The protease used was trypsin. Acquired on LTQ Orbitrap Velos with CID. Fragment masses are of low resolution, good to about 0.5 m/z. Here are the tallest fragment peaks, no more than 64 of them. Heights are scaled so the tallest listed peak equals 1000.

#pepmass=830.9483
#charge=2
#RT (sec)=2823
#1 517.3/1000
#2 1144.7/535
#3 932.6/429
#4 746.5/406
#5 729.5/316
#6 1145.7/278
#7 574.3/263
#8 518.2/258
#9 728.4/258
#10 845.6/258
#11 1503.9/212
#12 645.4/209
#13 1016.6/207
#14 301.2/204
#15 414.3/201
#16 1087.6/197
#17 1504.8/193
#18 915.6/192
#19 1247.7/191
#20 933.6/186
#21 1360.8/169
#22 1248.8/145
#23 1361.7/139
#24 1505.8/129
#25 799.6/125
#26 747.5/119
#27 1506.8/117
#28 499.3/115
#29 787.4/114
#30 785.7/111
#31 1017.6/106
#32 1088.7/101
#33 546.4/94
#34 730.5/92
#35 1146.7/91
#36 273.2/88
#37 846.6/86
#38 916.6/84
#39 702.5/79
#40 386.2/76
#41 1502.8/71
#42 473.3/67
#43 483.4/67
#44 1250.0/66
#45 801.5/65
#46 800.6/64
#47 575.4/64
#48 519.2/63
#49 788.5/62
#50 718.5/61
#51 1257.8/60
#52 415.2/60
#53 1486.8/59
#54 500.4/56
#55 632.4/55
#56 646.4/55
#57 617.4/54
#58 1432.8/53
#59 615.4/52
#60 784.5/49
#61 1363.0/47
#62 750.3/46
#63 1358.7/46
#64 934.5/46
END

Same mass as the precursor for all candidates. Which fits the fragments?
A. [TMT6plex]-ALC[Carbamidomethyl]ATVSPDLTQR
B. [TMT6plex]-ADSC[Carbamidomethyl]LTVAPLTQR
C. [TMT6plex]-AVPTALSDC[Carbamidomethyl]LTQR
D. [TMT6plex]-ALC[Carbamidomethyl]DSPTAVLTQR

A, which is [TMT6plex]-ALC[Carbamidomethyl]ATVSPDLTQR.

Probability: 99%
Labelled peaks: 273.2 is a1; 301.2 is b1; 414.3 is b2; 415.2 is b2 iso1; 499.3 is y4-H2O; 517.3 is y4; 518.2 is y4 iso1; 546.4 is a3; 574.3 is b3; 575.4 is b3 iso1; 617.4 is a4; 632.4 is y5; 645.4 is b4; 646.4 is b4 iso1; 718.5 is a5; 728.4 is b5-H2O; 729.5 is y6; 730.5 is y6 iso1; 746.5 is b5; 747.5 is b5 iso1; 845.6 is b6; 846.6 is b6 iso1; 915.6 is y8; 916.6 is y8 iso1; 932.6 is b7; 933.6 is b7 iso1; 1016.6 is y9; 1017.6 is y9 iso1; 1087.6 is y10; 1088.7 is y10 iso1; 1144.7 is b9; 1145.7 is b9 iso1; 1247.7 is y11; 1248.8 is y11 iso1; 1257.8 is b10; 1358.7 is b11; 1360.8 is y12; 1361.7 is y12 iso1; 1486.8 is b12